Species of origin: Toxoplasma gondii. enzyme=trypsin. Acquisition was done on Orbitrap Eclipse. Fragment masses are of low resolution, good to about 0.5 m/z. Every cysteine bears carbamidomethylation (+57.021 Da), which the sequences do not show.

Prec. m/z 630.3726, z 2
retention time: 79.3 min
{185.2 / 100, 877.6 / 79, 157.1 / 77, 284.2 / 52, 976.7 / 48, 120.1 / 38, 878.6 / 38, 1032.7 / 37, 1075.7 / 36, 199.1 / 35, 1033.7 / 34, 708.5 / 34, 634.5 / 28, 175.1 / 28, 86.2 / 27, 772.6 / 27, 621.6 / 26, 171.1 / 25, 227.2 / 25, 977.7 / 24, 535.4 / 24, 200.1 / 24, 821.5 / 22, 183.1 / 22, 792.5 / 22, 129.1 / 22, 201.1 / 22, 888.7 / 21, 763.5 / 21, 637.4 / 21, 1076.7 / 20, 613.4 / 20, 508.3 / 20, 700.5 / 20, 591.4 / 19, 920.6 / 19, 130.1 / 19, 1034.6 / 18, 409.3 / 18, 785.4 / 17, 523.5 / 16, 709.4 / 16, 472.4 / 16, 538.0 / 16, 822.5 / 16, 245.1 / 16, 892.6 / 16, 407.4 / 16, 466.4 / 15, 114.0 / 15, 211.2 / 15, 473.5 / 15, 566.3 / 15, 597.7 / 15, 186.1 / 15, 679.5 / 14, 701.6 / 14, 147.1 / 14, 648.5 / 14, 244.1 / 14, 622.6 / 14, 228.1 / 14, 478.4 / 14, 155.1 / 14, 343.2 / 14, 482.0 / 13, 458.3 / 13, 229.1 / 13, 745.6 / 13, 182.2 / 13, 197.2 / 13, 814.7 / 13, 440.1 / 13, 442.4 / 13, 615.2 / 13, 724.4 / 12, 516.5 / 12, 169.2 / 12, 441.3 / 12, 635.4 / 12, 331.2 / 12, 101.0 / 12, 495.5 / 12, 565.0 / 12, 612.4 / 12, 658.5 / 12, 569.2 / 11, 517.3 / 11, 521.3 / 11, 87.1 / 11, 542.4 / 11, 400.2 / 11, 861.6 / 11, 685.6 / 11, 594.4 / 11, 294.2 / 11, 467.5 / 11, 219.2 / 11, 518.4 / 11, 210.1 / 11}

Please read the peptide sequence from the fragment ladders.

With m/z 630.3726 and charge 2+, the precursor has a neutral mass of 1258.731 Da.

y series, read from the C-terminus, starting from water plus a proton (19.018):
y1 147.1: +128.1 = K/Q
y2 294.2: +147.1 = F
y3 407.4: +113.2 = L/I
y4 478.4: +71.0 = A
y5 535.4: +57.0 = G
y6 634.5: +99.1 = V
y7 763.5: +129.0 = E
y8 877.6: +114.1 = N
y9 976.7: +99.1 = V
y10 1075.7: +99.0 = V
Interval from the last y ion to the full peptide (MH+): 184.0 = a gap, perhaps A + L/I, or P + S

b ions read from the N-terminal end; the starting point is a proton (1.007):
b2 185.2: +184.2 = a gap, perhaps A + L/I, or P + S
b3 284.2: +99.0 = V

Reading, N- to C-terminus: [184.2 Da]VVNEVGALF(K/Q) (unresolved stretches are given as masses). Any L could be I.

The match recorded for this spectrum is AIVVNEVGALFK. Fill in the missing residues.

184.2 Da is AI, whose residues add up to 184.121.
Peptide mass: 1258.729 Da (calculated).

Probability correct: 99%
Identified fragments:
147.1 y1
294.2 y2
407.4 y3
478.4 y4
535.4 y5
634.5 y6
763.5 y7
877.6 y8
976.7 y9
1075.7 y10
185.2 b2
284.2 b3
708.5 b7-NH3
621.6 p-H2O++
86.2 Imm-L/I
120.1 Imm-F
635.4 y6 isotope
709.4 b7-NH3 isotope
878.6 y8 isotope
977.7 y9 isotope
1076.7 y10 isotope